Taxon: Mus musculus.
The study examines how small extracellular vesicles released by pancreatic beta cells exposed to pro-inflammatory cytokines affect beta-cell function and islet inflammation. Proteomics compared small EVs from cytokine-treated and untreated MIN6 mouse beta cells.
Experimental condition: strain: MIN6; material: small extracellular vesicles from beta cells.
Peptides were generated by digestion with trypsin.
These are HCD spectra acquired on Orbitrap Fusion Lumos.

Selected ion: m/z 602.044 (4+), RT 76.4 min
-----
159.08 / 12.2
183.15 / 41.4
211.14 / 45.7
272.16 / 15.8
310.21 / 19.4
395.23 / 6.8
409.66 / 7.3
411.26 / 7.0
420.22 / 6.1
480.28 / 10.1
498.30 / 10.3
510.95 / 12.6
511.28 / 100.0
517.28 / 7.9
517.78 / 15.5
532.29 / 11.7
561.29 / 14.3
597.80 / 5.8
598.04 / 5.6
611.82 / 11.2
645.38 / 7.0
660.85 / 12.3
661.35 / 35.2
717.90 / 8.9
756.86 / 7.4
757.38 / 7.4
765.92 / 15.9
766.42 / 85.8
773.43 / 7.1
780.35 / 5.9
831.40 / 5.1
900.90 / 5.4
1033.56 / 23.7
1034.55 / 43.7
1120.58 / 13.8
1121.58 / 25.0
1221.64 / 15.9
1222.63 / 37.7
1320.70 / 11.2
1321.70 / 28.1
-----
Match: unassigned